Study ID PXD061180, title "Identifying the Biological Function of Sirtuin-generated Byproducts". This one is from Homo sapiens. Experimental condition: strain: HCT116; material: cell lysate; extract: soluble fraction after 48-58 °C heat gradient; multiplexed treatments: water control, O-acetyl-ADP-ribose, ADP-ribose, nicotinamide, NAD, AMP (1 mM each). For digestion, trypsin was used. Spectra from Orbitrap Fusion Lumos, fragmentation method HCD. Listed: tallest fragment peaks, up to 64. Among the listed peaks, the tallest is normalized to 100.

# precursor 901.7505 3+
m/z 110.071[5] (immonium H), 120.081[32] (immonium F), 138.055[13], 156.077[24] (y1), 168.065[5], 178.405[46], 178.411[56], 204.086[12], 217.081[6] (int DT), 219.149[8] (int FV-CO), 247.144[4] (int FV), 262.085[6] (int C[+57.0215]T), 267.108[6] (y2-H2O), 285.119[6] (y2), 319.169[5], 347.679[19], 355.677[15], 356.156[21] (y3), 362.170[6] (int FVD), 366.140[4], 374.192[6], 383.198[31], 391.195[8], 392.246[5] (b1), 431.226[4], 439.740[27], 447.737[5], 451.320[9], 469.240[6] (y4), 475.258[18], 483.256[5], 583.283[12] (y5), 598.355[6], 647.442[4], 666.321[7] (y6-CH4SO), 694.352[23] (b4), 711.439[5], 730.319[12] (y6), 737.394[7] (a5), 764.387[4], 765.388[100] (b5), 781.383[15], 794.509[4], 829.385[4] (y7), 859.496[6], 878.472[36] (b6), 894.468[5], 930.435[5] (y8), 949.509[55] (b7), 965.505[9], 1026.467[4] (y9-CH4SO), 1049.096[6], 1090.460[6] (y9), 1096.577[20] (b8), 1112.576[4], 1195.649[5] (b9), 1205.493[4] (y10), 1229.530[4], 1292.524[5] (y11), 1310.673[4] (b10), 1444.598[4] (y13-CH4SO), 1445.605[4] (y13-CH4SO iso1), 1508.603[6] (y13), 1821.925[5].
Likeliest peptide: [+304.2071]-SMNGALAFVDTSDC[+57.0215]TVM[+15.9949]NIAEH, probability 99%
Precursor mass error: -0.5 ppm; Matched intensity: 56%; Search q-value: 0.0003; Organism: Homo sapiens; Peptide ends: one end was not made by the enzyme; Residues the ladder does not order: M2-G4